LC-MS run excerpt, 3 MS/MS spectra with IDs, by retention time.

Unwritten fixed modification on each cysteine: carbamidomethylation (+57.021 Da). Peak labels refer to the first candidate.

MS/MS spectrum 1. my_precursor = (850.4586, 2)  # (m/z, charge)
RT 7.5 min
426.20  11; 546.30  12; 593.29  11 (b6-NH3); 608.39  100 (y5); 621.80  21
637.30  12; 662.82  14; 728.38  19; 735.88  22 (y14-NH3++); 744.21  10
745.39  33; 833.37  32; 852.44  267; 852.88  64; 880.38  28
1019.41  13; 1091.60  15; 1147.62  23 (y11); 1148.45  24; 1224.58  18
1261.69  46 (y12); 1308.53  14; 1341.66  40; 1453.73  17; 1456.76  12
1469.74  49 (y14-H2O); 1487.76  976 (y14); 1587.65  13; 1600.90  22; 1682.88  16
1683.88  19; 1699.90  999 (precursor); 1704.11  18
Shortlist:
* VIPENGPAAQDPHKVK, probable
PTMs: none
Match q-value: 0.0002
Order not fixed by the main ion series: V1-I2, P3-E4, G6-D11, P12-K16

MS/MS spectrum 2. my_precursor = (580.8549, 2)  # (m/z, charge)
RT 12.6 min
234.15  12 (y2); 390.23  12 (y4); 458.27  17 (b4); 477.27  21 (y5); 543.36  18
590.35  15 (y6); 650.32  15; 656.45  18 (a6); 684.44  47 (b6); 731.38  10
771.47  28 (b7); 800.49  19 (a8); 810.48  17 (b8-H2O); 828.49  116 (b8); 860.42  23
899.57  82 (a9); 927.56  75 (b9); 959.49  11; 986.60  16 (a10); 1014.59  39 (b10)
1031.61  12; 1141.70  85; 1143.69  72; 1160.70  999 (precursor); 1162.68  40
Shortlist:
* RSTLIISGVSK, confident
PTMs: none
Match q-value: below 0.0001
Order not fixed by the main ion series: R1-L4

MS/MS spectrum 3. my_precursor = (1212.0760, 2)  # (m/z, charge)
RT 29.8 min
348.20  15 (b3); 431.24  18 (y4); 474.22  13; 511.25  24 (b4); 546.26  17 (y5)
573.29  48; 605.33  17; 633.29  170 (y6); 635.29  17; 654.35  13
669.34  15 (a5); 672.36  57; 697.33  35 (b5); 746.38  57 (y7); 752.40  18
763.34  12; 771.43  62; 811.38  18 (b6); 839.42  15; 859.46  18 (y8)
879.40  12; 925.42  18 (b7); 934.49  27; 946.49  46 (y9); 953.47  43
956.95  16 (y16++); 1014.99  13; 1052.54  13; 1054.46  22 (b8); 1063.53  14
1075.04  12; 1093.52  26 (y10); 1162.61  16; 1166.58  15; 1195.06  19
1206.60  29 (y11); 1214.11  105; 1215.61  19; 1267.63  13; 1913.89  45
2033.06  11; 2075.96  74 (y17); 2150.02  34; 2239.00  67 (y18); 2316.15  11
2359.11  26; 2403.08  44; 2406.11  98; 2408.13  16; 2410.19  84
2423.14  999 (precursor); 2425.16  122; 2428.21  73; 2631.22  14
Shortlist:
* ALYYWNNEYIM(ox)SLISDNAAR, confident
PTMs: oxidation on M11
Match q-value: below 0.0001
Order not fixed by the main ion series: A1-L2, N17-R20

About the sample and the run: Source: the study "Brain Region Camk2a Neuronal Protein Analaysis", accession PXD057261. The sample is from Mus musculus. Camk2a+ excitatory neurons in mice were labelled in vivo with a cell-type-specific BONCAT tool (mutant PheRS expressed under Camk2a-Cre), brain regions were dissected, and labelled nascent proteins were enriched and analysed by LC-MS. These runs compare cortex from a BONCAT transgenic mouse with a wild-type background control to identify labelled neuronal proteins. Sample conditions: extract: BONCAT-labelled protein enrichment (DBCO beads). The digesting enzyme was trypsin. Run on timsTOF Pro.